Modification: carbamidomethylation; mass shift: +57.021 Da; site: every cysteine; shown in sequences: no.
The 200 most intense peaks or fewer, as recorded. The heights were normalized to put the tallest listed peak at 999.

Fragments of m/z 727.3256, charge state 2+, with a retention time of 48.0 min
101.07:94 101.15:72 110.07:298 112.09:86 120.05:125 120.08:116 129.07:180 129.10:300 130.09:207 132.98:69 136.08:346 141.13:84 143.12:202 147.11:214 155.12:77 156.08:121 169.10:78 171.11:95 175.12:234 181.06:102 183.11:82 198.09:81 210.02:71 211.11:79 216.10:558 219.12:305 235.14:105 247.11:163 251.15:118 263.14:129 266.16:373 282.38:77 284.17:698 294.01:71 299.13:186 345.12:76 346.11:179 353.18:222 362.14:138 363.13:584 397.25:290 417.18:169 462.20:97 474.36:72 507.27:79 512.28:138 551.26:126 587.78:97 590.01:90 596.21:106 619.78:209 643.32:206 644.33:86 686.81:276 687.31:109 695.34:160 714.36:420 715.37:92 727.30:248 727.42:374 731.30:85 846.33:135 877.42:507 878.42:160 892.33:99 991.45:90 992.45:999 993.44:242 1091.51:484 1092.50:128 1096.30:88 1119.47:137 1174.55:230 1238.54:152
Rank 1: TNM[+15.9949]VDYAMDIHK
Match probability: 99%
Modified residues: oxidation on M3 | Formula: C61H96N16O21S2 | Error: -0.7 ppm | Share of listed intensity explained: 63% | Taxon: Marchantia polymorpha | Order not fixed by the main ion series: T1-N2
What each peak is: 147.11: y1, 284.17: y2, 397.25: y3, 512.28: y4, 643.32: y5, 714.36: y6, 877.42: y7, 992.45: y8, 1091.51: y9, 1238.54: y10, 619.78: y10^2, 216.10: b2, 363.13: b3, 462.20: b4, 129.10: y1-18, 130.09: y1-17, 266.16: y2-18, 1174.55: y10-64, 587.78: y10-64^2, 198.09: b2-18, 299.13: b3-64, 345.12: b3-18, 346.11: b3-17, 219.12: M[+15.9949]V-28 internal, 247.11: M[+15.9949]V internal, 251.15: IH internal, 362.14: M[+15.9949]VD internal, 110.07: imm(H), 136.08: imm(Y), 878.42: y7 13C, 993.44: y8 13C

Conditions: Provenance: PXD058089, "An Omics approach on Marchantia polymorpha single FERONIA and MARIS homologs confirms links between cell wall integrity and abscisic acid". The sample derives from Marchantia polymorpha. Sample conditions: run type: fraction series; material: thallus with rhizoids; pooled conditions: Tak-1, Tak-2, Mpfer-1, Mpmri-1; extract: strong cation exchange fractionation; fraction: SCX fraction 6. Enzymatic digestion was performed using trypsin. MS/MS on Q Exactive Plus, fragmentation by HCD.